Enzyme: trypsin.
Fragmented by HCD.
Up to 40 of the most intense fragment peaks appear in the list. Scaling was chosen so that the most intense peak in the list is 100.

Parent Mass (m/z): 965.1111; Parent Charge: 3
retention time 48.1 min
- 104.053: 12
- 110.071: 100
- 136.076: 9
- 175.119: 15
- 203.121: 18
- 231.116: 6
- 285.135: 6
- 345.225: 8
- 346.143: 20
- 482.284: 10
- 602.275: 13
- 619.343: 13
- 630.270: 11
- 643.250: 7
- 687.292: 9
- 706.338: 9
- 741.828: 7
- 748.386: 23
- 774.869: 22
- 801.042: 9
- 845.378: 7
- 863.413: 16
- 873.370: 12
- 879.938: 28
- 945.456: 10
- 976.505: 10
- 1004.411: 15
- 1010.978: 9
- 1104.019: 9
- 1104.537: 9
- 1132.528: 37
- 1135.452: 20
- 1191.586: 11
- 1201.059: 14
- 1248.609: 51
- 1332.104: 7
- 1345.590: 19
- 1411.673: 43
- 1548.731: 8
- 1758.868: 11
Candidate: MVDFHGWMMPLHYGSQIDEHHAVR
Confidence: about even
Also possible: MVDFHGWMMPLHYGSQLDEHHAVR, about even
The sequence fits with Ile and with Leu.
Observed mass: 2892.311 Da
Assigned peaks, taking the likeliest candidate: 175.12 is y1 | 345.23 is y3 | 482.28 is y4 | 619.34 is y5 | 748.39 is y6 | 863.41 is y7 | 976.51 is y8 | 1191.59 is y10 | 1248.61 is y11 | 1411.67 is y12 | 706.34 is y12 2+ | 1548.73 is y13 | 774.87 is y13 2+ | 1758.87 is y15 | 879.94 is y15 2+ | 945.46 is y16 2+ | 1010.98 is y17 2+ | 1104.02 is y18 2+ | 1132.53 is y19 2+ | 1201.06 is y20 2+ | 1332.10 is y22 2+ | 231.12 is b2 | 346.14 is b3 | 630.27 is b5 | 687.29 is b6 | 873.37 is b7 | 1004.41 is b8 | 1135.45 is b9 | 1345.59 is b11 | 741.83 is b12 2+ | 203.12 is a2 | 602.28 is a5 | 845.38 is a7 | 285.14 is internal-FH | 104.05 is immonium M | 110.07 is immonium H | 136.08 is immonium Y